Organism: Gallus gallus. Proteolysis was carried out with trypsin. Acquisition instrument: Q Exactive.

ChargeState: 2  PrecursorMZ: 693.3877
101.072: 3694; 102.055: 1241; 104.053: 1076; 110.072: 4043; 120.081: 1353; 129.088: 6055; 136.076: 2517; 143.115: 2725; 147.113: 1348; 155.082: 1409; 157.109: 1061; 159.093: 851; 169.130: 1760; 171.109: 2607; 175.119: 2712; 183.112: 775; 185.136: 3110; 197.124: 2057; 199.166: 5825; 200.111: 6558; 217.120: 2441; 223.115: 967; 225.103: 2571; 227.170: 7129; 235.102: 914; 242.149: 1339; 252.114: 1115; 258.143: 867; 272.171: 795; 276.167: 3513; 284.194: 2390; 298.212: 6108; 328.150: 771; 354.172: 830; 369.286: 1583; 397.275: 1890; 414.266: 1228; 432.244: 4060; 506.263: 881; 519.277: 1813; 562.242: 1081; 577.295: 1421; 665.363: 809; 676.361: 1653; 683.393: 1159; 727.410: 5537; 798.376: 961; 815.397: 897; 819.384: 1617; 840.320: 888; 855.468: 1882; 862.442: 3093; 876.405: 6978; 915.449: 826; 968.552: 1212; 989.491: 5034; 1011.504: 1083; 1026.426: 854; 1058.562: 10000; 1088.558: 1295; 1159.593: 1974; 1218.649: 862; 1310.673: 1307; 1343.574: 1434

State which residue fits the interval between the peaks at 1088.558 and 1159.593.
A residue mass of 71.037, that of alanine (A), matches the observed gap of 71.035.

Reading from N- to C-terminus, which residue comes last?
K = lysine.

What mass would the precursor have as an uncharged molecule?
Mass (neutral) 1384.761 Da, computed as (m/z − 1.00728) × 2.

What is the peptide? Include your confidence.
- LLAVLGGNESPTSK (confident)

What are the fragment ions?
mz,ion
102.055,E immonium
147.113,y1+
217.120,y2-NH3+
298.212,b3+
432.244,y4+
519.277,y5+
819.384,y8+
876.405,y9+
989.491,y10+
1088.558,y11+
1159.593,y12+

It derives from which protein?
Large ribosomal subunit protein P2 (RPLP2, A0A1D5PMT8), residues 8 to 21.

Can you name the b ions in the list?
b3.